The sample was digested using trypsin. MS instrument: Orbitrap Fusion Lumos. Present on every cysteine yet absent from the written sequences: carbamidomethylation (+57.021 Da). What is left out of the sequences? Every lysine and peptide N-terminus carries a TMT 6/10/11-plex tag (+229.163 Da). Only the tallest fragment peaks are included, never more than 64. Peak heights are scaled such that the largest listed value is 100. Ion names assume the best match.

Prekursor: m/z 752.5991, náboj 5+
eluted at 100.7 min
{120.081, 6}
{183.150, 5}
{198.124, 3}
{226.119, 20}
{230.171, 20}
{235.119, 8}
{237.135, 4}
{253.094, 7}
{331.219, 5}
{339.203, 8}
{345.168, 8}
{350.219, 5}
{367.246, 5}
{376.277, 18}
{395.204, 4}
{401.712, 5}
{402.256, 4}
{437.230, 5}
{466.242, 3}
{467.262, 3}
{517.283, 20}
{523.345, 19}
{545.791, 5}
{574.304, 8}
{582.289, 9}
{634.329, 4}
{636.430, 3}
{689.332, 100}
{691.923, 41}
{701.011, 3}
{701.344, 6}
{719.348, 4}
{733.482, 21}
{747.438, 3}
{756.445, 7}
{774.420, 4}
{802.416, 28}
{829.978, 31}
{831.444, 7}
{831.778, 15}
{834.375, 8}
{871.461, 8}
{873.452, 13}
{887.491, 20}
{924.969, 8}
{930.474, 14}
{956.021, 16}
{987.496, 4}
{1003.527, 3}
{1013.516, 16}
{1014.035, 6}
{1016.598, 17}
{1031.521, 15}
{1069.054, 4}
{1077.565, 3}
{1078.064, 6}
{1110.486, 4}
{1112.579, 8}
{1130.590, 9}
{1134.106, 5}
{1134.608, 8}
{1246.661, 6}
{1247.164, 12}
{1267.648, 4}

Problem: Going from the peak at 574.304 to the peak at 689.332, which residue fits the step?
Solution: The gap amounts to 115.028; the matching residue is aspartate (D) at residue mass 115.027.

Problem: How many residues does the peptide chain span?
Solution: It has 30 residues.

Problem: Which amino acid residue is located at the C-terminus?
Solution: K, that is, lysine.

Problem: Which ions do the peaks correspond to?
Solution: {"y1 +K": 376.28, "y2 +F": 523.35, "y3 +I": 636.43, "y4 +P": 733.48, "y4^2": 367.25, "y7 +PGE": 1016.60, "y10^2 +PLR": 691.92, "y11^2 +E": 756.45, "y12^2 +F": 829.98, "y13^2 +D": 887.49, "y14^2 +H": 956.02, "y16^2 +QD": 1077.57, "y17^2 +L": 1134.11, "y19^2 +PQ": 1246.66, "y19^3": 831.44, "b1 +T": 331.22, "b2 +A": 402.26, "b3 +D": 517.28, "b4 +G": 574.30, "b5 +D": 689.33, "b6 +L": 802.42, "b7 +A": 873.45, "b8 +G": 930.47, "b9 +T": 1031.52, "b10 +V": 1130.59, "b11 +H": 1267.65, "b11^2": 634.33, "b16^2": 924.97, "b18^3 +HD": 701.01, "y11-H2O^2": 747.44, "y16-NH3^2": 1069.05, "b10-H2O": 1112.58, "a6": 774.42, "a9": 1003.53, "int(PQ-CO)": 198.12, "int(PQ)": 226.12, "int(HP)": 235.12, "int(VH)": 237.14, "int(DH)": 253.09, "int(PQL)": 339.20, "int(GTVH)": 395.20, "int(PQLQ)": 467.26, "int(PQLQD)": 582.29, "int(PQLQDH)": 719.35, "immonium F": 120.08, "whole tag": 230.17, "b18^3 iso1": 701.34, "y19^3 iso1": 831.78, "y16^2 iso1": 1078.06, "y17^2 iso1": 1134.61, "y19^2 iso1": 1247.16}

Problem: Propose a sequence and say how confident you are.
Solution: TADGDLAGTVHPQLQDHDFEPLRPGEPIFK
Est. probability: 99%
Other contenders: none

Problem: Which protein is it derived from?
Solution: N-acyl-aromatic-L-amino acid amidohydrolase (carboxylate-forming) (Acy3, Q91XE4), residues 233 to 262.

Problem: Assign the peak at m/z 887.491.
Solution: Peak at m/z 887.491, assigned y13^2: the last 13 residues (DFEPLRPGEPIFK), charge 2+.